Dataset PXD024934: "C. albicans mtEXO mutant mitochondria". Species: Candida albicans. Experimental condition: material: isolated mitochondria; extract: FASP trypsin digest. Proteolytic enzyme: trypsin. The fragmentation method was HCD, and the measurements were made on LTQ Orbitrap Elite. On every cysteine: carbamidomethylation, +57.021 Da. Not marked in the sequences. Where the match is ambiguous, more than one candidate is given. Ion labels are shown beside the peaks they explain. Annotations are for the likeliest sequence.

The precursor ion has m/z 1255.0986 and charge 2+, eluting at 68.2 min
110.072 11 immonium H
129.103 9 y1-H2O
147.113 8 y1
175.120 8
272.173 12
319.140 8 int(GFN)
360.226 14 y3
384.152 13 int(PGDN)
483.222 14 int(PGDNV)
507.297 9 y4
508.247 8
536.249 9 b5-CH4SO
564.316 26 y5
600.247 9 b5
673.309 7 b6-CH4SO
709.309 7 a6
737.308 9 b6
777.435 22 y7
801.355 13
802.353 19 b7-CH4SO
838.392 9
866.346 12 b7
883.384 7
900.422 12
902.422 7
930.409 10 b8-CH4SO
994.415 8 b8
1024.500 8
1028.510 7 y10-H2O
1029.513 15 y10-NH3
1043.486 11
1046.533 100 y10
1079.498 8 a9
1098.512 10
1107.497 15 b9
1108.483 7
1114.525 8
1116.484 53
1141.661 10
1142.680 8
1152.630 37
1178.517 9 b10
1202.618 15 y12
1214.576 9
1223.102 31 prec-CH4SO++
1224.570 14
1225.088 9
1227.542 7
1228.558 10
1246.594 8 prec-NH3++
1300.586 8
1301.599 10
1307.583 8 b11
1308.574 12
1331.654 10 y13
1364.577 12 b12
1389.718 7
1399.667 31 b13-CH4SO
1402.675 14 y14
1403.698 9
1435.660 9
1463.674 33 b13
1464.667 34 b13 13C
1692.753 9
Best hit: SVEM(+15.99)HHEQLAEGVPGDNVGFNVK 0.98
Modified residues: oxidation on M4
Elemental formula: C107H165N31O37S
Calculated monoisotopic mass: 2508.1703 Da
Mass error: +4.9 ppm
Intensity explained: 63%
Measured neutral mass: 2508.183 Da
Order not shown by the fragments: S1-H5, P14-D16, N17-V18, N21-V22